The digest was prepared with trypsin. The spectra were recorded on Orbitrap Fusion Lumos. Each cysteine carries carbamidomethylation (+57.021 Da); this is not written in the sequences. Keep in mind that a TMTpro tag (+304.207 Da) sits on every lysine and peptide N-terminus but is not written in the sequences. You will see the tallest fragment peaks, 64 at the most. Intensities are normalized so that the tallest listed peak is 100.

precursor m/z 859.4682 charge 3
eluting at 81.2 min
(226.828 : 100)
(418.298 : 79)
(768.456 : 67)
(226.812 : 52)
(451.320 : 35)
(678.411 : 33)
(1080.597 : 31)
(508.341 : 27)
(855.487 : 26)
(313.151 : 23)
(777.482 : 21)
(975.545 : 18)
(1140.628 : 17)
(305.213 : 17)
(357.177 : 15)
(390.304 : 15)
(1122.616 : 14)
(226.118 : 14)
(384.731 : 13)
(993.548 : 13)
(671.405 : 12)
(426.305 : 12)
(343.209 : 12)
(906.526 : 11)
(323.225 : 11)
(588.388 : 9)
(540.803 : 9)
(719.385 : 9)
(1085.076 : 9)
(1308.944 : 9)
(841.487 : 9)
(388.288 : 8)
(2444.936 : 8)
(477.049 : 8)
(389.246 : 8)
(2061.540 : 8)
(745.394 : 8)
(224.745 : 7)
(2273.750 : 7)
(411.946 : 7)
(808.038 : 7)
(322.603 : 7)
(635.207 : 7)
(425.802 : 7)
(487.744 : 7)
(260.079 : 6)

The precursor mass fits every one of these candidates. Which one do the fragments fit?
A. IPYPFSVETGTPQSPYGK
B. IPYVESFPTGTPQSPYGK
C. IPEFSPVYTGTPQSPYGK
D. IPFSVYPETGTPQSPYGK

Candidate B. The number of matched b and y ions is 10 for A, 14 for B, 10 for C and 9 for D.

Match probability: 99%
Peaks accounted for:
451.32  y1
508.34  y2
671.41  y3
768.46  y4
384.73  y4^2
855.49  y5
1080.60  y7
540.80  y7^2
418.30  b1
678.41  b3
777.48  b4
906.53  b5
993.55  b6
1140.63  b7
975.55  b6-H2O
1122.62  b7-H2O
390.30  a1
226.12  int(PQ)
313.15  int(PQS)
357.18  int(PTGT)
305.21  intact tag